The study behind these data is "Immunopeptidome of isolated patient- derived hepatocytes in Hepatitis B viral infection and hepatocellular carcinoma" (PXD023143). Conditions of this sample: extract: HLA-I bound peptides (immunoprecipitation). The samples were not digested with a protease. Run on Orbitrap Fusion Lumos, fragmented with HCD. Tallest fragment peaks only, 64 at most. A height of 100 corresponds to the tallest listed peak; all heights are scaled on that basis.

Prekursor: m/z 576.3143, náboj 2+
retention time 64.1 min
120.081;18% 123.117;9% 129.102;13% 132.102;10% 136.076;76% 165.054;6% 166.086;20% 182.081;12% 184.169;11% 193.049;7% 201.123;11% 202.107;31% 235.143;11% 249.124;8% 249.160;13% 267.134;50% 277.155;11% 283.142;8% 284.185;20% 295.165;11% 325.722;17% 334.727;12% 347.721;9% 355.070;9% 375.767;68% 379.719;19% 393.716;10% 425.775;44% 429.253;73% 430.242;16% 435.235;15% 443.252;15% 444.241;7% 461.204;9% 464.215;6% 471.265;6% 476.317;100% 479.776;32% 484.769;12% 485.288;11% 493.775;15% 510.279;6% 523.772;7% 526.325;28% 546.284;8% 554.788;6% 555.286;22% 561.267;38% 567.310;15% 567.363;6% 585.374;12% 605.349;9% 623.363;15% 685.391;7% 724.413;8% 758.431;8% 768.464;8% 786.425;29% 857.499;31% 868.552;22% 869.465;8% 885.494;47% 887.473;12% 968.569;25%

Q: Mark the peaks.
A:
m/z 166.09: y1
m/z 267.13: y2
m/z 510.28: b4
m/z 623.36: b5
m/z 786.43: b6
m/z 393.72: b6²⁺
m/z 885.49: b7
m/z 443.25: b7²⁺
m/z 493.78: b8²⁺
m/z 249.12: y2-H2O
m/z 605.35: b5-H2O
m/z 484.77: b8-H2O²⁺
m/z 758.43: a6
m/z 857.50: a7
m/z 567.31: prec-H2O²⁺
m/z 120.08: immonium F
m/z 136.08: immonium Y

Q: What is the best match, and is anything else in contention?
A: (-17.03)-QRNKLYVTF
Probability: 0.99